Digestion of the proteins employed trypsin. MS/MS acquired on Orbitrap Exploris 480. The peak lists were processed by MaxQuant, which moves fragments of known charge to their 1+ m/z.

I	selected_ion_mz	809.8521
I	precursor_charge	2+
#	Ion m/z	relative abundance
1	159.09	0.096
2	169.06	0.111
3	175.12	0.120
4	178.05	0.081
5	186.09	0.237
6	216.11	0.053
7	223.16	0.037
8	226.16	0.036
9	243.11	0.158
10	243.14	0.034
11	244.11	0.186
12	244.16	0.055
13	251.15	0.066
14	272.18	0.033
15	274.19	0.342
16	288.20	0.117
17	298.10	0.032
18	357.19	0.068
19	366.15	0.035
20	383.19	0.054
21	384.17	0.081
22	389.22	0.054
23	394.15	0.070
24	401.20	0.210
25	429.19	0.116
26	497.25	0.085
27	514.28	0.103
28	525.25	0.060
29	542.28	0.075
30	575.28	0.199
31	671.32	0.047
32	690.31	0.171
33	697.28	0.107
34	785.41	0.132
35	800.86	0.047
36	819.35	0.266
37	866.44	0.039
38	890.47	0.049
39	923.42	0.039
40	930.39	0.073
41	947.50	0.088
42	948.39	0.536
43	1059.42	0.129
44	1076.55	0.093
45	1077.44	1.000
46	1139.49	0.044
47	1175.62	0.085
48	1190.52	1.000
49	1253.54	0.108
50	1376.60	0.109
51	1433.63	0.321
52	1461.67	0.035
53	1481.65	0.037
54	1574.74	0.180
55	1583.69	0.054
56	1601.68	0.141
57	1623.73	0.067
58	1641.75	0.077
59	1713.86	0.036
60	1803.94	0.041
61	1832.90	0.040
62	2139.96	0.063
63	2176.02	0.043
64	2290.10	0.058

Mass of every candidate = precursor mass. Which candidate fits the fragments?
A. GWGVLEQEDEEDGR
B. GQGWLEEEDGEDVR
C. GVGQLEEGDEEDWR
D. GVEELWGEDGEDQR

Answer: B, GQGWLEEEDGEDVR. Matches among the b and y ions: 2 for A, 16 for B, 1 for C and 1 for D.

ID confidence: confident
Fragment ions:
159.09 → immonium W
169.06 → b2-NH3
175.12 → y1
186.09 → b2
216.11 → internal GW-CO
243.11 → b3
243.14 → internal LE
244.11 → internal GW
274.19 → y2
357.19 → internal GWL
389.22 → y3
401.20 → a4
429.19 → b4
514.28 → a5
525.25 → b5-NH3
542.28 → b5
575.28 → y5
671.32 → b6
690.31 → y6
800.86 → p-H2O++
819.35 → y7
930.39 → y8-H2O
948.39 → y8
1059.42 → y9-H2O
1077.44 → y9
1190.52 → y10
1376.60 → y11
1433.63 → y12